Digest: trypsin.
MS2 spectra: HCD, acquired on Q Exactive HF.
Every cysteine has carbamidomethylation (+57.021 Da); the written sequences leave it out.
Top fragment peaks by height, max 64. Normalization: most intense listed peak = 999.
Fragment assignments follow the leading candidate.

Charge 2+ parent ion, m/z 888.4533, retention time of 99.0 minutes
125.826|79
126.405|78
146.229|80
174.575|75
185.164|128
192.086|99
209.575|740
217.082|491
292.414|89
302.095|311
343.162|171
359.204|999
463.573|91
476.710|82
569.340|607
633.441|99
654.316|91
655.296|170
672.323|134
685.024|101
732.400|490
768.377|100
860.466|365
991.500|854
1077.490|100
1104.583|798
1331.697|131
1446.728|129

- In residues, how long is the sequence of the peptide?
  The peptide has 15 residues.

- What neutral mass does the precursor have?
  The m/z less the proton mass (1.00728), all multiplied by 2, is 1774.892 Da.

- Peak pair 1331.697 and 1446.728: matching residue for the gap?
  The gap comes to 115.031. The residue that fits is aspartate (D), residue mass 115.027.

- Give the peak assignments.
  359.204 y3 +PSR
569.340 y5 +PI
732.400 y6 +Y
860.466 y7 +Q
991.500 y8 +M
1104.583 y9 +I
1331.697 y11 +NL
1446.728 y12 +D
217.082 b2 +SE
672.323 b6
654.316 b6-H2O
655.296 b6-NH3
768.377 b7-NH3
343.162 int. IDN

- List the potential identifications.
  SEIDNLIMQYPIPSR
Estimated probability: 0.99

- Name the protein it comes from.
  Beta-1,6-galactofuranosyltransferase (BSQ49_04000, A0A3Q8C968, Liquorilactobacillus hordei), residues 62 to 76.

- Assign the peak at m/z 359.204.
  Ion: y3. m/z: 359.204. Corresponds to the last 3 residues (PSR), charge 1+.